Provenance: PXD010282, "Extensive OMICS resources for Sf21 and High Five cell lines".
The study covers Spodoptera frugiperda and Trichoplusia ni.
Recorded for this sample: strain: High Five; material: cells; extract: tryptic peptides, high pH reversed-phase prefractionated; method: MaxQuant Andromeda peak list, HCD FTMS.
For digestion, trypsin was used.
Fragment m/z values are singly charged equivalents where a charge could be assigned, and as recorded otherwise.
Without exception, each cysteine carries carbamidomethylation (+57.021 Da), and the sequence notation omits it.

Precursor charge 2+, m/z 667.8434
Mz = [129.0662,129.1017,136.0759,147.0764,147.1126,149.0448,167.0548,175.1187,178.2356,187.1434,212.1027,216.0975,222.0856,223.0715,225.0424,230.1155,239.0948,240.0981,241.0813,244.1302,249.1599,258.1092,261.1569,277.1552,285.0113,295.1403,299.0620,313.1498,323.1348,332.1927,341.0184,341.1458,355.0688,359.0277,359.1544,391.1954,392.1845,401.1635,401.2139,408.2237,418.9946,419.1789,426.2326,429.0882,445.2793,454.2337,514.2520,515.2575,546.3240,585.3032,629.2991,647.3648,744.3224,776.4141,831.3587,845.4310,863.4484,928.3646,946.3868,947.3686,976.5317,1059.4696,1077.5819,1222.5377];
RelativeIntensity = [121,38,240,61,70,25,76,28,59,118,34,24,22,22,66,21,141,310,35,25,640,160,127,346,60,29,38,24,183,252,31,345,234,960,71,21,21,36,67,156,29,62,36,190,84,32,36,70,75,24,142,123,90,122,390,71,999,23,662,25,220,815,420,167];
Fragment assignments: 147.1126 = y1 +K, 261.1569 = y2 +N, 332.1927 = y3 +A, 445.2793 = y4 +I, 546.3240 = y5 +T, 647.3648 = y6 +T, 776.4141 = y7 +E, 863.4484 = y8 +S, 976.5317 = y9 +I, 1077.5819 = y10 +T, 258.1092 = b2 +EQ, 359.1544 = b3 +T, 129.1017 = y1-H2O, 244.1302 = y2-NH3, 845.4310 = y8-H2O, 240.0981 = b2-H2O, 241.0813 = b2-NH3, 341.1458 = b3-H2O, 454.2337 = b4-H2O, 230.1155 = a2, 419.1789 = internal SETT
Top hit: EQTISETTIANK, 99%
Molecular formula: C55H95N15O23
Precursor mass error: -0.2 ppm
Intensity explained: 36%
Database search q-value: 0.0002
Protein: Anillin-like isoform X1 (LOC113494262, A0A7E5VJE7)
Observed mass: 1333.672 Da
Order not fixed by the main ion series: E1-Q2